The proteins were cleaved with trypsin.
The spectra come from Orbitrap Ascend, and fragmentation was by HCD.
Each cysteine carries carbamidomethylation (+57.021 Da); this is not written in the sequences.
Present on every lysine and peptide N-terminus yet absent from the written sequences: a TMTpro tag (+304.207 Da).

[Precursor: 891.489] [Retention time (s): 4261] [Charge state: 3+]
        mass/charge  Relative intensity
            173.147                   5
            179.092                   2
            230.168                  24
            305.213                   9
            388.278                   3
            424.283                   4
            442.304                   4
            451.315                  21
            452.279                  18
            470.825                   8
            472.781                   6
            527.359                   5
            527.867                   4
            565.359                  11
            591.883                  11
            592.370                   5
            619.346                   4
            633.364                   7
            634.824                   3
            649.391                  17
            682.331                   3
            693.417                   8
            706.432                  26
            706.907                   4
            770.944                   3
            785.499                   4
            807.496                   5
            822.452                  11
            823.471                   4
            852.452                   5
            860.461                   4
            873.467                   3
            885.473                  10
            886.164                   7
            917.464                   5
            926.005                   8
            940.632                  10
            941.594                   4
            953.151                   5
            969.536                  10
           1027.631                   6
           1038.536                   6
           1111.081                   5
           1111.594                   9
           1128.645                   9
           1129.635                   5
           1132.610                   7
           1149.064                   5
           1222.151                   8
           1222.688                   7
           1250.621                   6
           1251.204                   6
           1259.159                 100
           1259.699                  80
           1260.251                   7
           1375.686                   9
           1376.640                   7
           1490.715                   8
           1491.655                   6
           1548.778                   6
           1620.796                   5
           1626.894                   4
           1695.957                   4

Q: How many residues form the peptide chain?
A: The peptide is 14 residues long.

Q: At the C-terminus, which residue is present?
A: K, that is, lysine.

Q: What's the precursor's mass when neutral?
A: Computed: 2671.445 Da. Method: (m/z − 1.00728) × 3.

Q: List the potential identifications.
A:
- FLQEFYQDDELGKK [0.99]

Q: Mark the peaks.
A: 451.315: y1; 442.304: y2++; 940.632: y3; 470.825: y3++; 527.359: y4++; 591.883: y5++; 649.391: y6++; 706.907: y7++; 770.944: y8++; 852.452: y9++; 926.005: y10++; 1111.081: y13++; 452.279: b1; 565.359: b2; 693.417: b3; 822.452: b4; 969.536: b5; 1132.610: b6; 1375.686: b8; 1490.715: b9; 1111.594: b13++; 424.283: a1; 885.473: precursor-H2O+++; 305.213: tag ion

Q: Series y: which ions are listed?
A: y1, y2, y3, y4, y5, y6, y7, y8, y9, y10 and y13.

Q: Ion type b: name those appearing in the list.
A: b1, b2, b3, b4, b5, b6, b8, b9 and b13.

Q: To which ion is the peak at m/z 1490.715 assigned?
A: The peak at m/z 1490.715 is b9: the first 9 residues (FLQEFYQDD), charge 1+.